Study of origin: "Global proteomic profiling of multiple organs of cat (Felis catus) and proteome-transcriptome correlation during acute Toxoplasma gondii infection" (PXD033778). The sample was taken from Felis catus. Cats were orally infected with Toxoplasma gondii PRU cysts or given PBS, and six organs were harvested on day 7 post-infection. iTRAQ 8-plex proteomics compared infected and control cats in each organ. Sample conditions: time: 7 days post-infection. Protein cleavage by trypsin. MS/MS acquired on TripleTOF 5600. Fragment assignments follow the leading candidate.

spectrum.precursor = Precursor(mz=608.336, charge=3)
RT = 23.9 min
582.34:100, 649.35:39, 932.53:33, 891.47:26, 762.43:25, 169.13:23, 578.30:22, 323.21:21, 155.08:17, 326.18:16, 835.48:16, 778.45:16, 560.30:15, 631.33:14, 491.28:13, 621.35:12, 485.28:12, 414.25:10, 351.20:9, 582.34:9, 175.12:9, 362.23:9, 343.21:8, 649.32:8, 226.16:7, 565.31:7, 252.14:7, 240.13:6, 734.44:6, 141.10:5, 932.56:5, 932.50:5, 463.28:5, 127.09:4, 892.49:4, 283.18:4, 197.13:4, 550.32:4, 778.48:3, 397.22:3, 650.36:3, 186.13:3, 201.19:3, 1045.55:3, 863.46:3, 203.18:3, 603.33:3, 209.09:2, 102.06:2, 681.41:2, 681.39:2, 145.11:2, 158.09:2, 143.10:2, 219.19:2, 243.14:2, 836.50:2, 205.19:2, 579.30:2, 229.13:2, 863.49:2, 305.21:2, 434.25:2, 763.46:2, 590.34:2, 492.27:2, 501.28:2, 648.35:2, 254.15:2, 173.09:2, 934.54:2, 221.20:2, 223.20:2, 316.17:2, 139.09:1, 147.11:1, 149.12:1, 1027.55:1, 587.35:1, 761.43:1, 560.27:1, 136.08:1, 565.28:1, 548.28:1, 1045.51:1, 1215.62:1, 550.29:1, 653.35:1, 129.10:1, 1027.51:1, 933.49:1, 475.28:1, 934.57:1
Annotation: y1 at 175.12, y3 at 343.21, y4 at 414.25, y5 at 485.28, y6 at 582.34, y7 at 681.39, y8 at 778.45, y9 at 835.48, y10 at 932.53, b1 at 362.23, b2 at 491.28, b3 at 578.30, b4 at 649.35, b5 at 762.43, b6 at 891.47, b8 at 1045.55, y1-NH3 at 158.09, y2-NH3 at 229.13, y3-NH3 at 326.18, y4-NH3 at 397.22, y6-NH3 at 565.31, y8-NH3 at 761.43, b3-H2O at 560.30, b4-H2O at 631.33, b8-H2O at 1027.55, a2 at 463.28, a3 at 550.32, a4 at 621.35, internal PV-CO at 169.13, internal PV at 197.13, internal PAA at 240.13, internal LE at 243.14, internal PGP at 252.14, internal GPV at 254.15, internal PGPV at 351.20
Proposed peptides:
* (+304.21)-GESALEPGPVPAAPAR (confidence 0.99)
Theoretical neutral mass: 1821.9892 Da
Explained intensity: 73%
Bond coverage: 14 of 15
Taxon: Felis catus